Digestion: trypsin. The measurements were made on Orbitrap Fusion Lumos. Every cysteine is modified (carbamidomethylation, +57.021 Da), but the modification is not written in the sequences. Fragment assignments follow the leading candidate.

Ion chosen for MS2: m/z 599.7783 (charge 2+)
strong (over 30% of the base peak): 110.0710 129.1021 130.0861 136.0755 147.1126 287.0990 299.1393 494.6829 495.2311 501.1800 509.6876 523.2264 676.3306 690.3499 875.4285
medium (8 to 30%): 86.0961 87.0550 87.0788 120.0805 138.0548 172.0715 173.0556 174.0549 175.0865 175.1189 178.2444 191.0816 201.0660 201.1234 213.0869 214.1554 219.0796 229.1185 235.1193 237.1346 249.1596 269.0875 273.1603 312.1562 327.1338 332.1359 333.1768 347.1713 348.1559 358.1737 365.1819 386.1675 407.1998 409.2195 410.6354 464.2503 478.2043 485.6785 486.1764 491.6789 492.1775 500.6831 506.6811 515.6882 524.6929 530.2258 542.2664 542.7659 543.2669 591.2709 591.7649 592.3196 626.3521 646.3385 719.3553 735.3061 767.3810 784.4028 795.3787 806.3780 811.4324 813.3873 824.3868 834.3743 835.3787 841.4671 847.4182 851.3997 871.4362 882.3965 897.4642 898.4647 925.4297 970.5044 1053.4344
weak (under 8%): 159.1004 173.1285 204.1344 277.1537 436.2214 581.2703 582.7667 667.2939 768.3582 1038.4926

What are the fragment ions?
- 676.3306: y5
- 129.1021: y1-H2O
- 110.0710: Imm-H
- 147.1126: y1
- 523.2264: b5
- 287.0990: b3
- 495.2311: a5
- 130.0861: y1-NH3
- 735.3061: b7
- 813.3873: y6
- 795.3787: y6-H2O
- 358.1737: a4
- 464.2503: y3
- 365.1819: y2
- 834.3743: b8
- 591.2709: prec-NH3²⁺
- 407.1998: y6²⁺
- 173.0556: b2
- 348.1559: y2-NH3
- 386.1675: b4
- 806.3780: a8
- 530.2258: internal PDVW(diox)
- 87.0550: Imm-N
- 347.1713: y2-H2O
- 312.1562: internal PDV
- 269.0875: b3-H2O
- 542.2664: y9²⁺

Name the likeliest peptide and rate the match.
1. DGNVHPDVW(diox)K (90%)

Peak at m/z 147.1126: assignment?
Assignment for m/z 147.1126: y1, i.e. the last residue (K), charge 1+.

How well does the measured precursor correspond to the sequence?
m/z calculated: 599.7780. Resulting error: +0.5 ppm.

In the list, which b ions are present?
b2, b3, b4, b5, b7 and b8.

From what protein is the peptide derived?
Phospholipase (CTM46_00835, A0A2D3LHN2), residues 354 to 363; the same sequence is also encoded elsewhere (other genes: 13).